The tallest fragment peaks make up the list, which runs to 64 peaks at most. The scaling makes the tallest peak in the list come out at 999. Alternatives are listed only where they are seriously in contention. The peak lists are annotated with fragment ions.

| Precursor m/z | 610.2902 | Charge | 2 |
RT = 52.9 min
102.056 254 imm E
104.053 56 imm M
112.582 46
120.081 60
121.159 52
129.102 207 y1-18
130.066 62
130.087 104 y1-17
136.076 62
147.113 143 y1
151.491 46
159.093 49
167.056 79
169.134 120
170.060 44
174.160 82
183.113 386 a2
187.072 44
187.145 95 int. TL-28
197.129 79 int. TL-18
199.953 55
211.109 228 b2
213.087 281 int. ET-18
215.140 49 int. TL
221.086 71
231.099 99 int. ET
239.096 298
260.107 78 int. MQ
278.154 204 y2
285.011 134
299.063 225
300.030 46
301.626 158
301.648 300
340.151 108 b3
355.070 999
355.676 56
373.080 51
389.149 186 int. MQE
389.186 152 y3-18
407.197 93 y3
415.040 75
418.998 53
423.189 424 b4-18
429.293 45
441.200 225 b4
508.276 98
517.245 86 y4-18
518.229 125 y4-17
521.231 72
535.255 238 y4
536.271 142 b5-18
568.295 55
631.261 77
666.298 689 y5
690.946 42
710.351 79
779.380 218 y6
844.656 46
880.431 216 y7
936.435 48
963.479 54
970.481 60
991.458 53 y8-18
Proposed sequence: [Gln->pyro-Glu]-QVETLMQEMK
Conf.: secure
Chemical formula: C51H86N12O18S2 | Matched intensity: 57% | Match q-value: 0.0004 | Precursor neutral mass: 1218.566 Da | Residues whose order the peaks leave open: Q1-V2

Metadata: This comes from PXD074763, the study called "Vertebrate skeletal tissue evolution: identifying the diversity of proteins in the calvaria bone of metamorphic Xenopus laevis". The specimen is from Xenopus laevis. Sample details: material: calvaria bone (frontoparietal); time: stage NF60 (metamorphic tadpole). The protease used was trypsin. Instrument used: Q Exactive HF-X. Fragmentation used: HCD.